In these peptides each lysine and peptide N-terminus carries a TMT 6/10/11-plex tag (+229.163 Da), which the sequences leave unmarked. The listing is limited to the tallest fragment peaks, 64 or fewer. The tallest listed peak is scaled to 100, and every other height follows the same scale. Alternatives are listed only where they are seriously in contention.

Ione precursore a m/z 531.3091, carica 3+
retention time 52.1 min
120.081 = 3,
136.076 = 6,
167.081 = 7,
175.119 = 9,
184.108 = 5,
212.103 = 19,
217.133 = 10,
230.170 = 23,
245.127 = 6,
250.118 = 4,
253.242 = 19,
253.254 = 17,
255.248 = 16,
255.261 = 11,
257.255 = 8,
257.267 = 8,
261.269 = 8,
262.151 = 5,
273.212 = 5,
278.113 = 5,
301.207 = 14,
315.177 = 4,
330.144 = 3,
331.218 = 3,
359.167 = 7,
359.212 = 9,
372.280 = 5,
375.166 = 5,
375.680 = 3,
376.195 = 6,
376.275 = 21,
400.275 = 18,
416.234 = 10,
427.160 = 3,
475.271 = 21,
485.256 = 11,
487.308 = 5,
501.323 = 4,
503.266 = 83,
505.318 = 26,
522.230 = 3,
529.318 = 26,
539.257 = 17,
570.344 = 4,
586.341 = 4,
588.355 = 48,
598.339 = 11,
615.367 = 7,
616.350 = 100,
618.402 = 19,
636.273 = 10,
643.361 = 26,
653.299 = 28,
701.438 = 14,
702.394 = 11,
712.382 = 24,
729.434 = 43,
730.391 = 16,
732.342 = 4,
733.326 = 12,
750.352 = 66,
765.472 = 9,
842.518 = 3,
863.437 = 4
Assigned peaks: 376.275 (y(1)); 505.318 (y(2)); 618.402 (y(3)); 765.472 (y(4)); 301.207 (b(1)); 400.275 (b(2)); 529.318 (b(3)); 643.361 (b(4)); 730.391 (b(5)); 487.308 (y(2)-H2O); 712.382 (b(5)-H2O); 273.212 (a(1)); 372.280 (a(2)); 501.323 (a(3)); 615.367 (a(4)); 702.394 (a(5)); 120.081 (immonium F); 230.170 (cleaved tag)
Sequence: AVENSPFLEK [confident]
Mods: only the fixed ones
Calculated monoisotopic mass: 1590.9023 Da
Explained intensity: 27%
Backbone bonds with an ion: 9 of 9
Precursor neutral mass: 1590.905 Da
Stretches of unproven order: none
Probably mixed in: EGSLLLPNYNSR (3+), giving 175.119 (y(1)); 262.151 (y(2)); 376.195 (y(3)); 416.234 (b(2)); 503.266 (b(3)); 539.257 (y(4)); 616.350 (b(4)); 653.299 (y(5)); 729.434 (b(5)); 750.352 (y(6)); 842.518 (b(6)); 863.437 (y(7))

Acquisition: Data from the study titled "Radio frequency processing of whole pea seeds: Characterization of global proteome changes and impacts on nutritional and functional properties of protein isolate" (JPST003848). Source species: Lathyrus oleraceus subsp. oleraceus. Experimental condition: material: seed protein isolate. Enzymatic digestion was performed using trypsin. Note that the instrument was Q Exactive.